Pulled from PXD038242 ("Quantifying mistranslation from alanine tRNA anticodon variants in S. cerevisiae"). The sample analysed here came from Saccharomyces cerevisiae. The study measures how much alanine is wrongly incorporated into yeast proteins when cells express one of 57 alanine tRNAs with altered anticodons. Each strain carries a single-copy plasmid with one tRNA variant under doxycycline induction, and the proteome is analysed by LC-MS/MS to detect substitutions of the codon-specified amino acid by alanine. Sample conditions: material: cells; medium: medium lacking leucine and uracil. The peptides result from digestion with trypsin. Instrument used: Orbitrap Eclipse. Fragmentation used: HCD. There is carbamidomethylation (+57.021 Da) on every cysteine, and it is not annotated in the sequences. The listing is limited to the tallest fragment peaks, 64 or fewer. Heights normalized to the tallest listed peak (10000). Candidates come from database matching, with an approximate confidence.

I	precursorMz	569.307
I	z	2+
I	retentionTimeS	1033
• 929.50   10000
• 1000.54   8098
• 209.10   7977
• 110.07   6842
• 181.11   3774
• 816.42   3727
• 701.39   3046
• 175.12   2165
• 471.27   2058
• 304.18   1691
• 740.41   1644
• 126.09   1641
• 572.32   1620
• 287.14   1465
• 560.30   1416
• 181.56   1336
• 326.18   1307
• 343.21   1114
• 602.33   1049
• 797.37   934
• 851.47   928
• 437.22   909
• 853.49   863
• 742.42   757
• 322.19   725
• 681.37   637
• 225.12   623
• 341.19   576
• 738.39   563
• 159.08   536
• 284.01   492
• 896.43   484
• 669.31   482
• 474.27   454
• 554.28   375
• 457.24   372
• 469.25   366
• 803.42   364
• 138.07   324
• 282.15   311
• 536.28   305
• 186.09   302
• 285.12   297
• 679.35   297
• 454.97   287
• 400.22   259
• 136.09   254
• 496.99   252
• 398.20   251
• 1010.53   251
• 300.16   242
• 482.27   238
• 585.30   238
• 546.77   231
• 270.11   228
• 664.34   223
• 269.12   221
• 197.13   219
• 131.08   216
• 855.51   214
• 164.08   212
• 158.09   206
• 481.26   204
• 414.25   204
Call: HALDVQK[+42.0106]ER (very high)
Elemental formula: C48H80N16O16 | Theoretical neutral mass: 1136.5938 Da | Share of listed intensity explained: 71% | Bond coverage: 7 of 8 | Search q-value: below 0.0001 | Protein: Mannan polymerase complexes subunit MNN9 (MNN9, P39107) | Location: 201-209 | Neutral mass: 1136.599 Da
Peak assignments:
Imm-H	110.07
Imm-K(ac)-17	126.09
y1-17	158.09
y1	175.12
a2	181.11
b2	209.10
internal-K[+42.0106]E-18	282.15
y2-17	287.14
internal-K[+42.0106]E	300.16
b3-18	304.18
b3	322.19
b4	437.22
y3-17	457.24
y3	474.27
b5	536.28
precursor-18(2+)	560.30
y4-17	585.30
y4	602.33
b6	664.34
y5	701.39
y6	816.42
y7	929.50
y8	1000.54